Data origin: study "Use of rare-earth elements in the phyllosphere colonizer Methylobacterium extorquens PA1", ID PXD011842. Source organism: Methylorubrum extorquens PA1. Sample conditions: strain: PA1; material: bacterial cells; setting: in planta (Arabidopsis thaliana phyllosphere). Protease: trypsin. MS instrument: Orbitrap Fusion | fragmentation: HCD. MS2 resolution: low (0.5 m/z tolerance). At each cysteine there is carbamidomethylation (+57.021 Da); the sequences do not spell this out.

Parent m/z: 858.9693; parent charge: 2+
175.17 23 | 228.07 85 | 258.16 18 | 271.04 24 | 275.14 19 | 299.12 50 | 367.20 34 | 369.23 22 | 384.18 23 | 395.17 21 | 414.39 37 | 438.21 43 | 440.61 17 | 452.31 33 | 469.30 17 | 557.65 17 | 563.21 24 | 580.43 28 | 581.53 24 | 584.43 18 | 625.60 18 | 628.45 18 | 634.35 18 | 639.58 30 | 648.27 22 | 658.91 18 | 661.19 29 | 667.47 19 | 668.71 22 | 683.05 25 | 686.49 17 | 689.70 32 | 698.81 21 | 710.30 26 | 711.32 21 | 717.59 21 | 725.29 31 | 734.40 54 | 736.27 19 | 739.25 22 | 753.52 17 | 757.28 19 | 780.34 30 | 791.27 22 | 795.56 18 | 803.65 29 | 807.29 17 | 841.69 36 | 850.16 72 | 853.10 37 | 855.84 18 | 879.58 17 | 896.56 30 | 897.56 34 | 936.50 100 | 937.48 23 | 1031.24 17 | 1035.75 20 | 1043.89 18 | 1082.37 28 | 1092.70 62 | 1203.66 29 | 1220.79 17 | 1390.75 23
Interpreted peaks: 275.14 -> y2 +QK, 438.21 -> y3 +Y, 580.43 -> y5 +AA, 780.34 -> y7 +AE, 879.58 -> y8 +V, 936.50 -> y9 +G, 1035.75 -> y10 +V, 1092.70 -> y11 +G, 1220.79 -> y12 +Q, 667.47 -> y13^2 +L, 1390.75 -> y14 +G, 228.07 -> b2 +LN, 384.18 -> b4 +VG, 625.60 -> b6 +LQ, 258.16 -> y2-17, 563.21 -> y5-17, 1203.66 -> y12-17, 367.20 -> b4-17, 299.12 -> a3, 469.30 -> a5, 850.16 -> p-18^2
Rank 1: LNVGLQGVGVAEAAYQK, firm
Modified residues: none
Calculated mass: 1715.9206 Da
Precursor error: +2.0 ppm
Share of listed intensity explained: 42%
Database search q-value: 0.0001
Protein: 3-methylmercaptopropionyl-CoA dehydrogenase (KEC54_23040, A0AAX3WFE2)
Residues: 292-308
Organism: Methylorubrum extorquens
Measured neutral mass: 1715.924 Da
Order not shown by the fragments: L1-N2, A11-E12, Q16-K17